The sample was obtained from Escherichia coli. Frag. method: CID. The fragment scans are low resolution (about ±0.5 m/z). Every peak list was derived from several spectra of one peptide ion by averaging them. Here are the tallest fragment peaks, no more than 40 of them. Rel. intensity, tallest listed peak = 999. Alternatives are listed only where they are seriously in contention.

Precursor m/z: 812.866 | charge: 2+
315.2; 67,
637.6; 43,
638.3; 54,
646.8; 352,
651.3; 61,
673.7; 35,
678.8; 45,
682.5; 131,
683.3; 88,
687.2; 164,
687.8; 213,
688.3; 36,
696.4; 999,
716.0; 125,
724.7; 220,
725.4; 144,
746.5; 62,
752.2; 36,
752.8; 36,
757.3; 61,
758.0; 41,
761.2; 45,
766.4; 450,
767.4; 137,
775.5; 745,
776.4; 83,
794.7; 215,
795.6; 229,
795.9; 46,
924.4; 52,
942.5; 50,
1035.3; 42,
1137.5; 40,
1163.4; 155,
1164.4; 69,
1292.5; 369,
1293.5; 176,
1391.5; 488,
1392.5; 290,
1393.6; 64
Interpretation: DGYTFVSHQQEVGTG
Confidence: 0.99
Mods: none | Formula: C70H101N19O26 | Bond coverage: 7 of 14 | Protein match: Isocitrate lyase (aceA, P0A9G6) | Protein positions: 392-406
Peaks accounted for:
ion	m/z
y9	942.5
b9	1035.3
b10	1163.4
b11	1292.5
b11++	646.8
b12	1391.5
b12++	696.4
b13++	724.7
b14++	775.5
y4-H2O	315.2
y9-H2O	924.4
y14-H2O++	746.5
b7-H2O	752.2
b12-H2O++	687.2
b13-H2O++	716.0
b14-H2O++	766.4
b10 13C	1164.4
b11 13C	1293.5
b12 13C	1392.5